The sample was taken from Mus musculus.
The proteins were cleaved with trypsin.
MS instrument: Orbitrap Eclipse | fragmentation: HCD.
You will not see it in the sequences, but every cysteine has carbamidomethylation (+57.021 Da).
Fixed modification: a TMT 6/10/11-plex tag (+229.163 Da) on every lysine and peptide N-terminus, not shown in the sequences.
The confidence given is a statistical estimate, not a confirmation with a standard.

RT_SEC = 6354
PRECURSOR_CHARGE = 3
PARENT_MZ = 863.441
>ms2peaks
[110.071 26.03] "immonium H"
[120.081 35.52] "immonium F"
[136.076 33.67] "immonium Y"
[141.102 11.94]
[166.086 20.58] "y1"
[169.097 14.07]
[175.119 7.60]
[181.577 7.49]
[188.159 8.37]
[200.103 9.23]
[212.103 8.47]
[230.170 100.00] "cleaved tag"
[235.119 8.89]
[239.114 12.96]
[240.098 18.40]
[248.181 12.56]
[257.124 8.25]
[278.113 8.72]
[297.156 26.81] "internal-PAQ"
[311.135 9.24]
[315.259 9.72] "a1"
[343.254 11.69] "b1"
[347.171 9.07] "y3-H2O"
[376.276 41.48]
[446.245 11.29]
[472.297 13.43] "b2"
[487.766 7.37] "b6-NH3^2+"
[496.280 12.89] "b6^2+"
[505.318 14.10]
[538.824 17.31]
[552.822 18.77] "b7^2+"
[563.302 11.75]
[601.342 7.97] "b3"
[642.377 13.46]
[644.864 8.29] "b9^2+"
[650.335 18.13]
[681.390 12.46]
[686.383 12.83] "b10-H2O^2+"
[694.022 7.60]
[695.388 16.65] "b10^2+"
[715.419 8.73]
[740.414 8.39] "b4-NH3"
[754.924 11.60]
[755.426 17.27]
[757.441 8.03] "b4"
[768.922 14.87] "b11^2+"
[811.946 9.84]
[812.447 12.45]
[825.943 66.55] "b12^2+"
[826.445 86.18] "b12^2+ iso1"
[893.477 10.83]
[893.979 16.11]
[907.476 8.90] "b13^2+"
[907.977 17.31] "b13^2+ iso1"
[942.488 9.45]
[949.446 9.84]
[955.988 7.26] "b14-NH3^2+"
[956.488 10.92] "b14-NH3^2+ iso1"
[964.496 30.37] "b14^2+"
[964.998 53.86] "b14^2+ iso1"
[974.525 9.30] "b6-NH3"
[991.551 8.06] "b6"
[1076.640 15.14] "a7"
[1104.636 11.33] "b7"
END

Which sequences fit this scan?
LEERPHLPSTFNYNPAQQAF
Conf.: 99%

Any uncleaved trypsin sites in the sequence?
No.

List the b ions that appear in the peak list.
b1, b2, b3, b4, b6, b7, b9, b10, b11, b12, b13 and b14.